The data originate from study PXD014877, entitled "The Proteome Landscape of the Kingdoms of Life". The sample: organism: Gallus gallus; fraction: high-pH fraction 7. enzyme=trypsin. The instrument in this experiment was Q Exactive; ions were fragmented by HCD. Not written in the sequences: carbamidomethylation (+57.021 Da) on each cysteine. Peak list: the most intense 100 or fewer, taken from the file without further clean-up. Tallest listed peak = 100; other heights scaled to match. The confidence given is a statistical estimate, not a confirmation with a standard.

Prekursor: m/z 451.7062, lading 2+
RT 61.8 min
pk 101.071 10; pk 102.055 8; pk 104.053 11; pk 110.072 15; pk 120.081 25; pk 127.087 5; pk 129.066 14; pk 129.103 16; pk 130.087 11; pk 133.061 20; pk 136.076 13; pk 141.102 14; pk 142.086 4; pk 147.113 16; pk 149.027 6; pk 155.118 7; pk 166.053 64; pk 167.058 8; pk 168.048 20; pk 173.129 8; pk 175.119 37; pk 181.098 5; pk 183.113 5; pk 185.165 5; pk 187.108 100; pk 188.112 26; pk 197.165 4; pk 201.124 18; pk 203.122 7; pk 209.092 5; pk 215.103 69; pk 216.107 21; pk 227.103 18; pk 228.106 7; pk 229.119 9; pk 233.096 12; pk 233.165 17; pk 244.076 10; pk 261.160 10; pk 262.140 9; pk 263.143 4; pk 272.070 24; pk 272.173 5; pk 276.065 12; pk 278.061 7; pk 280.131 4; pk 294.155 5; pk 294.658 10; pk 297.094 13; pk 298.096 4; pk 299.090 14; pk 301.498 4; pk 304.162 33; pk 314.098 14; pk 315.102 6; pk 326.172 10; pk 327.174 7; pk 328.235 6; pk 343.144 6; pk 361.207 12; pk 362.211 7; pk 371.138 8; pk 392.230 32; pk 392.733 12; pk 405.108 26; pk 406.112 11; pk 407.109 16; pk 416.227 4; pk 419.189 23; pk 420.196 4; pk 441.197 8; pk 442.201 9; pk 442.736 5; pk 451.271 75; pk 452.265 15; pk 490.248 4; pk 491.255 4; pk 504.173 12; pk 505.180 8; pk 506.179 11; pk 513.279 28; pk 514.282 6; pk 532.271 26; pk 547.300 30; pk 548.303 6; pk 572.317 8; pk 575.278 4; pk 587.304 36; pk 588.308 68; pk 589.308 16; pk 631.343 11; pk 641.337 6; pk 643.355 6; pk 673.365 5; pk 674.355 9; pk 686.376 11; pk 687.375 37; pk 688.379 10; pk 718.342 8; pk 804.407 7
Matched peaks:
175.119,y(1)
304.162,y(2)
419.189,y(3)
532.271,y(4)
631.343,y(5)
272.070,b(2)
371.138,b(3)
244.076,a(2)
343.144,a(3)
101.071,imm. Q
102.055,imm. E
420.196,y(3)+i
Proposed peptide: (pyro)-QCVIDER
Confidence in the match: 85%
Next best: other, probability 15%
Mass error: +1.6 ppm
Share of listed intensity explained: 13%
Bonds covered: 5 of 6
Precursor neutral mass: 901.398 Da
Order not shown by the fragments: Q1-C2